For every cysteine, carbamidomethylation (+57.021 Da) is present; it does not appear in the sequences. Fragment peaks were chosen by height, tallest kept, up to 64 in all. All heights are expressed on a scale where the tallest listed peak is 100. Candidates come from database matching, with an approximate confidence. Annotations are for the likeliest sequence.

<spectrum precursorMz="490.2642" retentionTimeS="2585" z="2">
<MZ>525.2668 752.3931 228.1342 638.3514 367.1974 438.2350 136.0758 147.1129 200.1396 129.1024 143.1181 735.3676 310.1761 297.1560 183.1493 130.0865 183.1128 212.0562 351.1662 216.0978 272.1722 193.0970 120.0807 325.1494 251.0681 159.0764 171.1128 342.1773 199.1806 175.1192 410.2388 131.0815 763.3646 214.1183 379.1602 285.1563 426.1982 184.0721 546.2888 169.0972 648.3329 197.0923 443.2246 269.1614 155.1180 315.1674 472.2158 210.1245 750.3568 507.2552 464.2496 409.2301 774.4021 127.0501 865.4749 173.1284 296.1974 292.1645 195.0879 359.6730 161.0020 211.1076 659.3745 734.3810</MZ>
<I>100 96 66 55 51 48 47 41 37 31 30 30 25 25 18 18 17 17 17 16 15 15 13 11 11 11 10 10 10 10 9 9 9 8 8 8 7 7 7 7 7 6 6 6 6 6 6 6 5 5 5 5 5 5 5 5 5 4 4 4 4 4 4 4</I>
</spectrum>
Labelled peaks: 147.1129 [y1+] | 310.1761 [y2+] | 367.1974 [y3+] | 438.2350 [y4+] | 525.2668 [y5+] | 638.3514 [y6+] | 752.3931 [y7+] | 865.4749 [y8+] | 228.1342 [b3+] | 342.1773 [b4+] | 129.1024 [y1-H2O+] | 130.0865 [y1-NH3+] | 292.1645 [y2-H2O+] | 507.2552 [y5-H2O+] | 734.3810 [y7-H2O+] | 735.3676 [y7-NH3+] | 210.1245 [b3-H2O+] | 325.1494 [b4-NH3+] | 200.1396 [a3+] | 131.0815 [internal SA-CO] | 143.1181 [internal GI-CO] | 159.0764 [internal SA] | 171.1128 [internal GI] | 216.0978 [internal SAG] | 285.1563 [internal GIN] | 297.1560 [internal NLS-H2O] | 315.1674 [internal NLS] | 379.1602 [internal SAGY] | 136.0758 [Imm-Y]
Top hit: GGINLSAGYK
Confidence: near certain, 99%
Close rivals: none in contention
Mods: none | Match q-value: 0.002 | From protein: SusC/RagA family TonB-linked outer membrane protein (GCM10007049_36030, A0A918QAR9) | Organism: Echinicola pacifica | Order not shown by the fragments: none

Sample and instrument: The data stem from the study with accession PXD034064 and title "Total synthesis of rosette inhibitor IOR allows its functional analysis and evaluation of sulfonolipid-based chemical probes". The protease used was trypsin.